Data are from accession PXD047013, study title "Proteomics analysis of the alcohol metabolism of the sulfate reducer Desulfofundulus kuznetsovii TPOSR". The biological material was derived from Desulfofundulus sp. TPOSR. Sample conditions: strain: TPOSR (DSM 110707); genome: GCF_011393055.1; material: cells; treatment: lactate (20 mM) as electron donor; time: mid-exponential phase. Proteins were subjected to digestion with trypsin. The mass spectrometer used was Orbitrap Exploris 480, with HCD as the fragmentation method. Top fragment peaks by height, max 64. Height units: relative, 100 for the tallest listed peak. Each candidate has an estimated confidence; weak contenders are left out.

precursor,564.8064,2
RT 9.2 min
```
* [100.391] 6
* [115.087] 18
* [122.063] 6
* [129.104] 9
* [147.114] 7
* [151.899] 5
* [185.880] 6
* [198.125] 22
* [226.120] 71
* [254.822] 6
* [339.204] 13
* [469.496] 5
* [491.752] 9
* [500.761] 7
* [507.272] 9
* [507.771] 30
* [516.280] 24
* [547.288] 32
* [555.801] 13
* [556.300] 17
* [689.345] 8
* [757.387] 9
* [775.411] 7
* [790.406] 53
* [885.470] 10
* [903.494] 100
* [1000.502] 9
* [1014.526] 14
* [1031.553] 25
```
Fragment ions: 903.494 y8; 226.120 b2; 790.406 y7; 507.771 y9-17^2+; 1031.553 y9; 516.280 y9^2+; 198.125 a2; 556.300 prec-18^2+ iso1; 1014.526 y9-17; 339.204 b3; 555.801 prec-18^2+; 507.272 y9-18^2+; 129.104 y1-18; 491.752 b9^2+; 147.114 y1
Peptide candidates:
#1 PQLTSRPSDK, 99%
PTMs: none; Elemental formula: C47H81N15O17; Calculated monoisotopic mass: 1127.5935 Da; Precursor mass error: +4.2 ppm; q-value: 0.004; Source protein: Carbon monoxide dehydrogenase (SAMN02745219_00981, A0A1M6DNC7); Protein positions: 7-16